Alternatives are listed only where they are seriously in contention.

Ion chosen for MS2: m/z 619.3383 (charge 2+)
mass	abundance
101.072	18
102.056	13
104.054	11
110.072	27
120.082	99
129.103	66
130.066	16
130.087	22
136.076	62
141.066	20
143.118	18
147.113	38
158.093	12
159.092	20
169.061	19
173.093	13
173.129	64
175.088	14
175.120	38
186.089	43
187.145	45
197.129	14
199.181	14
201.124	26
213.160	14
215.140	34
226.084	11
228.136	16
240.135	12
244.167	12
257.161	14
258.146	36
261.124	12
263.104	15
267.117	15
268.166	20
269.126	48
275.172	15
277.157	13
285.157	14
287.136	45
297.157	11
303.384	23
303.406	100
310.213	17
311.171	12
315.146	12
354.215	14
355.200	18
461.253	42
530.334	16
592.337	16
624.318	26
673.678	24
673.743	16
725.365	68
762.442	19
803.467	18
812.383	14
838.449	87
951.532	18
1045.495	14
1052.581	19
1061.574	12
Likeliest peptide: ANTLLTYWQK
Match probability: 99%
Not ruled out: none in contention
PTMs: none; Formula: C58H88N14O16; Theoretical neutral mass: 1236.6503 Da; Error: +9.5 ppm; Backbone bonds with an ion: 8 of 9; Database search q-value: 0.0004
Labelled peaks: {"838.449": "y6", "725.365": "y5", "129.103": "y1-18", "136.076": "Imm-Y", "269.126": "b3-18", "287.136": "b3", "186.089": "b2", "461.253": "y3", "147.113": "y1", "258.146": "y2-17", "624.318": "y4", "130.087": "y1-17", "159.092": "Imm-W", "169.061": "b2-17", "1052.581": "y8", "951.532": "y7", "101.072": "Imm-Q", "275.172": "y2", "257.161": "y2-18", "158.093": "a2"}

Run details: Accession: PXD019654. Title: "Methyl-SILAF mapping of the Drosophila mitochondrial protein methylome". Sample origin: Drosophila melanogaster. The peptides come from proteins digested with trypsin. Which fragmentation method? HCD.